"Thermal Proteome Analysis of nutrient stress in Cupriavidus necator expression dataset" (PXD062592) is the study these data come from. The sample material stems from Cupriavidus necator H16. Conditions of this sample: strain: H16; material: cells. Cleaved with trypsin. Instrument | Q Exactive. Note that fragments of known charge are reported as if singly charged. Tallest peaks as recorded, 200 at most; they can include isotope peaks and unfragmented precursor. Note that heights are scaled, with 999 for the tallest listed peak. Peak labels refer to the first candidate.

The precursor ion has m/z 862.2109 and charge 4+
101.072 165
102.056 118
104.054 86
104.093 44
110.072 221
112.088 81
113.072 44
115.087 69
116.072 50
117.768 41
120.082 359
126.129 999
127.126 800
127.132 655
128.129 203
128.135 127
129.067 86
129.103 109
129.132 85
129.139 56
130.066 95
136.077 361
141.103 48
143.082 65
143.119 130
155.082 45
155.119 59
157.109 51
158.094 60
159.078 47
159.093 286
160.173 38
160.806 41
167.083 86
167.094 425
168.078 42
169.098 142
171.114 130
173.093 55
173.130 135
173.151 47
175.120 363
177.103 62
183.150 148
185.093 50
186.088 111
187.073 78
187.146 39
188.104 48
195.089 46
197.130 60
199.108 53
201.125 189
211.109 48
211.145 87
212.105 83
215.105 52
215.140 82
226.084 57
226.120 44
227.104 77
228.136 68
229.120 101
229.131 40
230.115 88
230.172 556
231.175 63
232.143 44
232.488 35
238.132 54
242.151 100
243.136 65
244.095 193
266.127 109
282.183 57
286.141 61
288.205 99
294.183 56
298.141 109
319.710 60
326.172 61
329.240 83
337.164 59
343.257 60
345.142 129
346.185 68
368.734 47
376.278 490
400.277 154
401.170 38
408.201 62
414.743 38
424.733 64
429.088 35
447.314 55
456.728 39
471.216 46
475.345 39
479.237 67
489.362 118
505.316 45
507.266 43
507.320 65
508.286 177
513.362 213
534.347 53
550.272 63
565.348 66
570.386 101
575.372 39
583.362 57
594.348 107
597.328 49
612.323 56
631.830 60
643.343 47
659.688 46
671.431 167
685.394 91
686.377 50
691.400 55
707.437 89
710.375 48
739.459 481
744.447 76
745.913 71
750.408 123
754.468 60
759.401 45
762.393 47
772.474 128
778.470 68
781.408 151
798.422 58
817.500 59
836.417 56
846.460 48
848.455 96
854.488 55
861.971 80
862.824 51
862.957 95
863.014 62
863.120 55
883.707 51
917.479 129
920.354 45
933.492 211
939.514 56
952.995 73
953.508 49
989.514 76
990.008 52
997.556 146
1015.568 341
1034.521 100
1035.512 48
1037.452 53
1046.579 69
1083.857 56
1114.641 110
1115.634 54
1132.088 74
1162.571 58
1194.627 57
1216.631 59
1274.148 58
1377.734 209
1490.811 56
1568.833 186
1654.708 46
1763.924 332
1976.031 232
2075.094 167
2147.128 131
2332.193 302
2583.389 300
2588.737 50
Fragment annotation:
175.120	y1 +R
319.710	y5^2
739.459	y6 +T
854.488	y7 +D
1568.833	y14
917.479	y16^2 +AH[Carbamidomethyl]
952.995	y17^2 +A
1976.031	y18 +A
2075.094	y19 +V
2332.193	y22 +ADA
762.393	y29^4
329.240	b1 +[TMT6plex]-V
400.277	b2 +A
513.362	b3 +L
570.386	b4 +G
671.431	b5 +T
772.474	b6 +T
1015.568	b8 +QD
1114.641	b9 +V
939.514	b17^2
157.109	y1-H2O
158.094	y1-NH3
631.830	y11-NH3^2
754.468	b6-H2O
997.556	b8-H2O
242.151	int. ALG
286.141	int. DVA
337.164	int. AAH[Carbamidomethyl]
345.142	int. TQD
401.170	int. DVAD
408.201	int. AAAH[Carbamidomethyl]
101.072	Imm-Q
110.072	Imm-H
112.088	Imm-R-NH3
120.082	Imm-F
159.093	Imm-W
230.172	tag ion
126.129	reporter ion
127.126	reporter ion
127.132	reporter ion
128.129	reporter ion
128.135	reporter ion
129.132	reporter ion
129.139	reporter ion
231.175	tag ion isotope
Best hit: [TMT6plex]-VALGTTQDVADAVAAAH[Carbamidomethyl]AAFPAWADTPPLRR
Chance of being right: 0.70
Alternative assignments: another sequence or form, probability 0.30
Precursor neutral mass: 3444.814 Da